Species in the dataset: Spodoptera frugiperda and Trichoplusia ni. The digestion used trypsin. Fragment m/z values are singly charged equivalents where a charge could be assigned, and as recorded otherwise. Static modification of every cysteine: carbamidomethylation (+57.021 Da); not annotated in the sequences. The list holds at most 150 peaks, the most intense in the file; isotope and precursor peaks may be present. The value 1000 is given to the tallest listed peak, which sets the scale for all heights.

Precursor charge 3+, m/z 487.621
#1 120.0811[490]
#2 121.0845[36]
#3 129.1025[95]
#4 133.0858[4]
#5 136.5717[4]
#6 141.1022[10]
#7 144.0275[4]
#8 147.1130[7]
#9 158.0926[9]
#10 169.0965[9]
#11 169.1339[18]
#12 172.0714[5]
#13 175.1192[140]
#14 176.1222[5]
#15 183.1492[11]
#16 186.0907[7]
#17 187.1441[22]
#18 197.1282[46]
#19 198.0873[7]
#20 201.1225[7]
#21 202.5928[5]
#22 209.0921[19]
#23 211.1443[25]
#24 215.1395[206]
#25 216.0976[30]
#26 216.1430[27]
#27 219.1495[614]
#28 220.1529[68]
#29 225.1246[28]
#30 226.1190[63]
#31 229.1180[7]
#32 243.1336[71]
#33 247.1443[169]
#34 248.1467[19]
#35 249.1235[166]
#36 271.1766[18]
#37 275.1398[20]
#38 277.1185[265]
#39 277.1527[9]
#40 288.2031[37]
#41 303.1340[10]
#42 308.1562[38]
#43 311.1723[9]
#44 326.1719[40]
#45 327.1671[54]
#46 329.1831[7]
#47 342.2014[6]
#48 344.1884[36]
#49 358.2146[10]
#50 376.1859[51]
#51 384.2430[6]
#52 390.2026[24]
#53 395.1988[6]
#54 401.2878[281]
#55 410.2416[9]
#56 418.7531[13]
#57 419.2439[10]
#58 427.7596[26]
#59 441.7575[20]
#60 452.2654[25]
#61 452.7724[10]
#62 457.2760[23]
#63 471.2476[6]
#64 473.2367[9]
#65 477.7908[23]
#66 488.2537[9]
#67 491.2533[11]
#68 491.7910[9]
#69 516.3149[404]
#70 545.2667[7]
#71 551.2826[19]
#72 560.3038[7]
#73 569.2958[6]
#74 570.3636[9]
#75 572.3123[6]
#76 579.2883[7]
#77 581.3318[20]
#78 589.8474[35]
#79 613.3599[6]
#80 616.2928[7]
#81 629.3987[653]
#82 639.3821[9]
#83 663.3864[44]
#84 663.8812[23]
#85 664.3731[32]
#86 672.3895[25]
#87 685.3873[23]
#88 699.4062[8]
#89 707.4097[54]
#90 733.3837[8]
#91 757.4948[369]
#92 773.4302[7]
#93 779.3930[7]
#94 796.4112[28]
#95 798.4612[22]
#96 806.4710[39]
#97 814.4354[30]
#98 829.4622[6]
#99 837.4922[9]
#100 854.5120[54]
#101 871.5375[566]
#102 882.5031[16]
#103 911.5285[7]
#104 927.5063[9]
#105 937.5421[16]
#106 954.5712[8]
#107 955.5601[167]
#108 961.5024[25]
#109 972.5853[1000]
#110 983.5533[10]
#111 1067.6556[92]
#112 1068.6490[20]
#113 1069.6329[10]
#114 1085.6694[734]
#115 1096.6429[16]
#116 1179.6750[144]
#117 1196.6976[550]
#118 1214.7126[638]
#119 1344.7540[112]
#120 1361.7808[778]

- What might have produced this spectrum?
  VFELTNKLDLIR
Reliability: confident, 99%
Runners-up: none

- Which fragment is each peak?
  y1 at 175.1192, y2 at 288.2031, y3 at 401.2878, y4 at 516.3149, y5 at 629.3987, y6 at 757.4948, y7 at 871.5375, y8 at 972.5853, y9 at 1085.6694, y10 at 1214.7126, y11 at 1361.7808, b2 at 247.1443, b3 at 376.1859, y1-NH3 at 158.0926, y2-NH3 at 271.1766, y7-NH3 at 854.5120, y7-NH3^2+ at 427.7596, y8-H2O at 954.5712, y8-NH3 at 955.5601, y8-H2O^2+ at 477.7908, y9-H2O at 1067.6556, y10-H2O at 1196.6976, y11-NH3 at 1344.7540, y11-H2O^2+ at 672.3895, b5-H2O at 572.3123, a2 at 219.1495, int. LT-CO at 187.1441, int. LT-H2O at 197.1282, int. TN-H2O at 198.0873, int. LD-CO at 201.1225, int. LT at 215.1395, int. TN at 216.0976, int. EL-H2O at 225.1246, int. LD at 229.1180, int. EL at 243.1336, int. FE-CO at 249.1235, int. FE at 277.1185, int. LTN-H2O at 311.1723, int. LTN at 329.1831, int. LDL at 342.2014, int. FEL at 390.2026, int. LTNK at 457.2760, int. FELT at 491.2533, immonium F at 120.0811, immonium F iso1 at 121.0845, y1 iso1 at 176.1222, int. LT iso1 at 216.1430, a2 iso1 at 220.1529, b2 iso1 at 248.1467

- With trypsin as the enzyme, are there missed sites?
  missed=1; after K7.

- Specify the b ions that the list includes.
  b2 and b3.

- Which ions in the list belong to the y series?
  y1, y2, y3, y4, y5, y6, y7, y8, y9, y10 and y11.

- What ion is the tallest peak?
  At m/z 972.5853 the ion is y8, which denotes the last 8 residues (TNKLDLIR), charge 1+.